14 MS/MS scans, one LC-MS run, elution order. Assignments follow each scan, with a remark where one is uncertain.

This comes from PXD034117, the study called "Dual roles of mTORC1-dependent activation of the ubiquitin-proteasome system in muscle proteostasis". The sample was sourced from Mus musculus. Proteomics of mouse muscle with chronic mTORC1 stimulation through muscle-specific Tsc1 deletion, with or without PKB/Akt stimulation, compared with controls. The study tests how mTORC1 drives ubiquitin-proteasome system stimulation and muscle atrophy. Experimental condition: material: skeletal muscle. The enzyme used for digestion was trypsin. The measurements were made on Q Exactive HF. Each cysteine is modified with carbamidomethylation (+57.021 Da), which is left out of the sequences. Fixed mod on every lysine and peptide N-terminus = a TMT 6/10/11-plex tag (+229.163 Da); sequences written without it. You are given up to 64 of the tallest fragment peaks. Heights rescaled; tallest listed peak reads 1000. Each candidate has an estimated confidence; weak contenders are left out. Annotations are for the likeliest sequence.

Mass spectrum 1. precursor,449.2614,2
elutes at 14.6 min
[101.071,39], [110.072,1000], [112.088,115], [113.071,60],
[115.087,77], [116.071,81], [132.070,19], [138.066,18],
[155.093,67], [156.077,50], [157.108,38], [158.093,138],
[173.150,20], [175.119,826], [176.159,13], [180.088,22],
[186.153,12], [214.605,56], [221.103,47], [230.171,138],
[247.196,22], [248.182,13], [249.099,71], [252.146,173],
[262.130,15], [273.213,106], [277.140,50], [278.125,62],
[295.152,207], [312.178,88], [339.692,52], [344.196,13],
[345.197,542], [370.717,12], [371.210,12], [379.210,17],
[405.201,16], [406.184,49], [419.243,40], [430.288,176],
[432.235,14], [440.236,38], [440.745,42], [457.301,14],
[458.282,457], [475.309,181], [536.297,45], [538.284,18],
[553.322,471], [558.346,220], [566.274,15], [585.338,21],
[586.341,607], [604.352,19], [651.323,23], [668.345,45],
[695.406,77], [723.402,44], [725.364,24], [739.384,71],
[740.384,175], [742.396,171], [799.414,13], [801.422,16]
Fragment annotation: no assignments
Best match: no reliable match

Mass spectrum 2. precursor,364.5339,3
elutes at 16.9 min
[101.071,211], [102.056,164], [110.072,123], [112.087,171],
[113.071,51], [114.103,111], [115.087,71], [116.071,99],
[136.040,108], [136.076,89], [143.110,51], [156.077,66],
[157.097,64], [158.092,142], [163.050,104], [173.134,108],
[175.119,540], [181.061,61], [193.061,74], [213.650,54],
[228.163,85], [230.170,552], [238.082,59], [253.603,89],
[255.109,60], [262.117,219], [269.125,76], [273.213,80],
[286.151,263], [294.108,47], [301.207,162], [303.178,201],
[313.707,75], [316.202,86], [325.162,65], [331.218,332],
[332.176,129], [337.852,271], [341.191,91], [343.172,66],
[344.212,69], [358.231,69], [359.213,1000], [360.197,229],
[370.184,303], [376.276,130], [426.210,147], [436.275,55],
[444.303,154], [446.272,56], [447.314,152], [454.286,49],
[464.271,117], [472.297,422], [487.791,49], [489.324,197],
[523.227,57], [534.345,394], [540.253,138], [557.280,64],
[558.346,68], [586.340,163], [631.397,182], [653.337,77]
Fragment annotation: no assignments
Best match: unknown

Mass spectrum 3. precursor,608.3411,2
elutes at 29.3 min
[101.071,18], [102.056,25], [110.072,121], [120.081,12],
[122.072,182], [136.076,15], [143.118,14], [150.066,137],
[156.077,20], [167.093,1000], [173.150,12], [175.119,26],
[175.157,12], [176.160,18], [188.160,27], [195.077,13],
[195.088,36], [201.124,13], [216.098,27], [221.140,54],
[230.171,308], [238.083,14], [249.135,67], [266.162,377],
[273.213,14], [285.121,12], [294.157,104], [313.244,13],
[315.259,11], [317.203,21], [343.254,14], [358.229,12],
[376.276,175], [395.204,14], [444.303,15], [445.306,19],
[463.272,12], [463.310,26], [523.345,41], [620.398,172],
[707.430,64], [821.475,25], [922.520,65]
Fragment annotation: no assignments
Best match: unknown

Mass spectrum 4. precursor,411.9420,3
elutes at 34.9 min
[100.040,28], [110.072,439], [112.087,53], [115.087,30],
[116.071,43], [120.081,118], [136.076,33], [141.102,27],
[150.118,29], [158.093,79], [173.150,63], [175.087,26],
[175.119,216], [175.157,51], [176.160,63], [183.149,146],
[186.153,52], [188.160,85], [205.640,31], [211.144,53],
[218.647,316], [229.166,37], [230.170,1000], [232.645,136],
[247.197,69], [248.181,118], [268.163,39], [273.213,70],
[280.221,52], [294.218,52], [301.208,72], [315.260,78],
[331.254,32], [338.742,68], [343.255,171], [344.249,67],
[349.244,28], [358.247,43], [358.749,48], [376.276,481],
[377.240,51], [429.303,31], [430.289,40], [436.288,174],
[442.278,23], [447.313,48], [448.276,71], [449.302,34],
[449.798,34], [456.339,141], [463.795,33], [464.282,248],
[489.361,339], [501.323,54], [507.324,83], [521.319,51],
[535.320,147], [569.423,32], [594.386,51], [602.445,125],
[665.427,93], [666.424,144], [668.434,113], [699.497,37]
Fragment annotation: no assignments
Best match: unknown

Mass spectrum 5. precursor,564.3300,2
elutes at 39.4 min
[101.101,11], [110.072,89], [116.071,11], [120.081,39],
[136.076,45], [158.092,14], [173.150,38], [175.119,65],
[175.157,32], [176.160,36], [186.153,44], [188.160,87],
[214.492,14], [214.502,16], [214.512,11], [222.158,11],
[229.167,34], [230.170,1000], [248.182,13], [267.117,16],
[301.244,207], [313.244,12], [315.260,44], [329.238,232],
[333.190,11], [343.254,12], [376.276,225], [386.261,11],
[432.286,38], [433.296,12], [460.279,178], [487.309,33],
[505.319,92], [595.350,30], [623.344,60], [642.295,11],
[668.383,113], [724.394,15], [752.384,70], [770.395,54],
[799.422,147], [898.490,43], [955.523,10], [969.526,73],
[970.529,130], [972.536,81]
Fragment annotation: no assignments
Best match: no reliable match

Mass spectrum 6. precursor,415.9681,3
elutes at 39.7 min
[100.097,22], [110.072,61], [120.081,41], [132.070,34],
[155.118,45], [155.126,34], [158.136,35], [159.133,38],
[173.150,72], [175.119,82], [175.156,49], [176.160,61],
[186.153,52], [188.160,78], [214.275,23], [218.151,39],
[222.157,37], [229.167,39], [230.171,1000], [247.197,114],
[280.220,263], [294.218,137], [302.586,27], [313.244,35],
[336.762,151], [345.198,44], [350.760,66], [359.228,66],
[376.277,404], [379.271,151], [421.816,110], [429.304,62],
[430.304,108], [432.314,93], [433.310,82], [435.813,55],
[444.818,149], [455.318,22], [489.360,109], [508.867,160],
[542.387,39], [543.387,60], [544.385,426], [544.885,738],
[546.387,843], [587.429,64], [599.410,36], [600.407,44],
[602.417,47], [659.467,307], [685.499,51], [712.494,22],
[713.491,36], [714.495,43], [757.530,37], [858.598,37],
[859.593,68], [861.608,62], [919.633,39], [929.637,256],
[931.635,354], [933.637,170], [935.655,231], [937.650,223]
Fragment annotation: no assignments
Best match: unknown

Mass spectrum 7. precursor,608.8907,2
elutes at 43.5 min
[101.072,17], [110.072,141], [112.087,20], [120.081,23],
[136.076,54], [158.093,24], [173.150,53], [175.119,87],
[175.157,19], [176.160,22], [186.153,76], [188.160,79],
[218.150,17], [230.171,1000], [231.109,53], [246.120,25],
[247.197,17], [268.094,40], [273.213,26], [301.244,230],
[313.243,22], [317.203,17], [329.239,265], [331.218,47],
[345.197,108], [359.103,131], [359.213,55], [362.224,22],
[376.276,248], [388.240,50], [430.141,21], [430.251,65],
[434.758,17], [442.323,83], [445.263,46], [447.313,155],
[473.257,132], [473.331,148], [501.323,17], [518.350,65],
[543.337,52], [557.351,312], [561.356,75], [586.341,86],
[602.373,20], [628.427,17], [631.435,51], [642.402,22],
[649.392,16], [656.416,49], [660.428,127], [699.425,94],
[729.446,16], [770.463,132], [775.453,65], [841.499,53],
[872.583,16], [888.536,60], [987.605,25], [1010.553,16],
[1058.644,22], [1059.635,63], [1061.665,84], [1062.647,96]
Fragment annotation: 376.276 is y1 | 447.313 is y2 | 518.350 is y3 | 631.435 is y4 | 872.583 is y6 | 345.197 is b1 | 473.257 is b2 | 586.341 is b3 | 699.425 is b4 | 770.463 is b5 | 841.499 is b6 | 501.323 is y3-17 | 317.203 is a1 | 445.263 is a2 | 101.072 is Q immonium | 230.171 is whole tag
Best match: DQLLAAK (prob. 90%)

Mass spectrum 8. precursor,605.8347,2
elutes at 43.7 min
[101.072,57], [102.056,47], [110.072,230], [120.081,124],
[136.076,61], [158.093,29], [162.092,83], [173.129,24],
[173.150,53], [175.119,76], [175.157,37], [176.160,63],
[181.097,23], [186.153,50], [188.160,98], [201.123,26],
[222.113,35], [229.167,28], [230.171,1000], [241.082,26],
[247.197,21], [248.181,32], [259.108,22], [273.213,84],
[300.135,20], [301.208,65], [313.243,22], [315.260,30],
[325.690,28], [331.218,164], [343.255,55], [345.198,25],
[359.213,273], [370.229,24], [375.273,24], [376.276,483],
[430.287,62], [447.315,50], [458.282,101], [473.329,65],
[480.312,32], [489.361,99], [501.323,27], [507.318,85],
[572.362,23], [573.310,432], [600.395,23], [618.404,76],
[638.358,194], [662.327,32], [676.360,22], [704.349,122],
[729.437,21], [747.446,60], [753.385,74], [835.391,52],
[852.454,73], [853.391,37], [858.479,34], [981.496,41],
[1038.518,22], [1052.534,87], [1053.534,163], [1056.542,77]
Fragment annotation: no assignments
Best match: unknown

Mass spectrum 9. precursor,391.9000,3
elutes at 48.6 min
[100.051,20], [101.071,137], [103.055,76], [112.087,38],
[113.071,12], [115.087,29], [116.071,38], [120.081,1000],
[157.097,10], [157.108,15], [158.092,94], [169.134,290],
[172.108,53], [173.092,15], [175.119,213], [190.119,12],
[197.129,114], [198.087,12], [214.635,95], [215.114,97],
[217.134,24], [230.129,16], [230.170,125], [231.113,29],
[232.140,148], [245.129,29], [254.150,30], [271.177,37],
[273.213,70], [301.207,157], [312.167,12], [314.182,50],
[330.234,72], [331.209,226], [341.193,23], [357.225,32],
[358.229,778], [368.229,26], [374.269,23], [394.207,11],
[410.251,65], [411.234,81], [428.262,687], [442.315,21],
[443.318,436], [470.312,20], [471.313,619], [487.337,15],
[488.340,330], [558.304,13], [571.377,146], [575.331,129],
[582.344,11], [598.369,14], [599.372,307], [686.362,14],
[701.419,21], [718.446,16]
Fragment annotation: no assignments
Best match: not identified

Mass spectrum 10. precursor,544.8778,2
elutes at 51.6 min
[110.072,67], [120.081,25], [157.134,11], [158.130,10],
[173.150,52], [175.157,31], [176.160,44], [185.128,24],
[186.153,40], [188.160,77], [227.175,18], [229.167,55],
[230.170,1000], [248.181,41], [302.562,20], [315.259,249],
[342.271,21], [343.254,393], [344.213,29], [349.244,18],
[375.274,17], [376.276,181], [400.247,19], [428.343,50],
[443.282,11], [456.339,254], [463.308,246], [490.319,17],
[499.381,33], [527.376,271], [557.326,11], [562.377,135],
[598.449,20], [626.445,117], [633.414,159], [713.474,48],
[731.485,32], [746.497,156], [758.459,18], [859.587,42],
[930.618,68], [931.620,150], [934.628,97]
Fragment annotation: no assignments
Best match: unassigned

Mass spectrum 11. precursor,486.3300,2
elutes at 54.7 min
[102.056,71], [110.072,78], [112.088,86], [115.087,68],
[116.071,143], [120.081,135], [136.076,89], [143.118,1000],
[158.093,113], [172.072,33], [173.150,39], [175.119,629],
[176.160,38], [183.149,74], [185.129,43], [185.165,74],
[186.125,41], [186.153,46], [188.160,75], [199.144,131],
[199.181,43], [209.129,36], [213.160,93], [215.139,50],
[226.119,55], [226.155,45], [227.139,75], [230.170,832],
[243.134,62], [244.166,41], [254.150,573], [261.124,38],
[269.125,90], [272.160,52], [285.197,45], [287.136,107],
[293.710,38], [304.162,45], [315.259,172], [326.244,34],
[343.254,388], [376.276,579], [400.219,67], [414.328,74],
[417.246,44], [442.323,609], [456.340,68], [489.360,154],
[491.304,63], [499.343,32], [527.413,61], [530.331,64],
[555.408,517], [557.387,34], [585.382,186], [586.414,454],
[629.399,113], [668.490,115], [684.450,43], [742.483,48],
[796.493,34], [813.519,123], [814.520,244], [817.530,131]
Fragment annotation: no assignments
Best match: unassigned

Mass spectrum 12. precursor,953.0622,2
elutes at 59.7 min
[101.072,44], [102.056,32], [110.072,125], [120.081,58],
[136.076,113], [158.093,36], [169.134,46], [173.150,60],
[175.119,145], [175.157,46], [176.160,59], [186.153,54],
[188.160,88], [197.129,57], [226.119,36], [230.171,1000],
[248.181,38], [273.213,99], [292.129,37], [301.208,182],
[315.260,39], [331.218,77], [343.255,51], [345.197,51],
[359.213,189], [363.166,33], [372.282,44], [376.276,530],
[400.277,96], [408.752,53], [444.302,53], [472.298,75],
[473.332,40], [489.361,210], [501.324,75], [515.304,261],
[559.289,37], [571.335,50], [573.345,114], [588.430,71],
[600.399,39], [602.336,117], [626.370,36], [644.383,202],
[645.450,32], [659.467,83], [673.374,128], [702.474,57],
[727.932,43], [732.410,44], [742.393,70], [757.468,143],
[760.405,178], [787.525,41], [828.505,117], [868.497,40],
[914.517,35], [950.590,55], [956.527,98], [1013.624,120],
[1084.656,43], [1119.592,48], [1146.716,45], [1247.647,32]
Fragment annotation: no assignments
Best match: none found

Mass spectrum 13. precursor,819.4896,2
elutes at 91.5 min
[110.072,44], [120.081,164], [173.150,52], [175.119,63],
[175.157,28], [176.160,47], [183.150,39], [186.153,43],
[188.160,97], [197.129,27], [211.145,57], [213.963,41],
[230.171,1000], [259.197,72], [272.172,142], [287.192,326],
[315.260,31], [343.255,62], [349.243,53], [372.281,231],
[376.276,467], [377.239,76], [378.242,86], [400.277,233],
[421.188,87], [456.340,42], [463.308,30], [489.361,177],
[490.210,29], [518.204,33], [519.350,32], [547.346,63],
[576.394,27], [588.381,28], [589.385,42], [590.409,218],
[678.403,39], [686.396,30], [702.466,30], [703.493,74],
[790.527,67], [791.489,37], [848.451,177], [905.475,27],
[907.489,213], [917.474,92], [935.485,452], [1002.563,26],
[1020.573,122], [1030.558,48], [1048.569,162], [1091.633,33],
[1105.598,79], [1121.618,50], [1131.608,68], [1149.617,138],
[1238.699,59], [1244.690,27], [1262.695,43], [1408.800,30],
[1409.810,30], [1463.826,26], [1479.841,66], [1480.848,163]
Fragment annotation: no assignments
Best match: no reliable match

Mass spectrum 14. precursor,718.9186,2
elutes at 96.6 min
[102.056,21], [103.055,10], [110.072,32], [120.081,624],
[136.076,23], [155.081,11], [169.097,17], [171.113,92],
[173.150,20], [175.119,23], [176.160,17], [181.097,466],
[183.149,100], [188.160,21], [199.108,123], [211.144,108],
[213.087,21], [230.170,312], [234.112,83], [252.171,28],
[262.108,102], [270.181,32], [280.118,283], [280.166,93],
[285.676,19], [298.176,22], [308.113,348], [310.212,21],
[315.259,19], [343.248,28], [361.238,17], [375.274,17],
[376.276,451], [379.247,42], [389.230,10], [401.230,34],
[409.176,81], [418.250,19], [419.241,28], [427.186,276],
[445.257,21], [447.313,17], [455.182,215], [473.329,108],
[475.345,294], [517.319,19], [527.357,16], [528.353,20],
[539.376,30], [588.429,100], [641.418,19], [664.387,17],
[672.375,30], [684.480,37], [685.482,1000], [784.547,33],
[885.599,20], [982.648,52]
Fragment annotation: no assignments
Best match: no confident match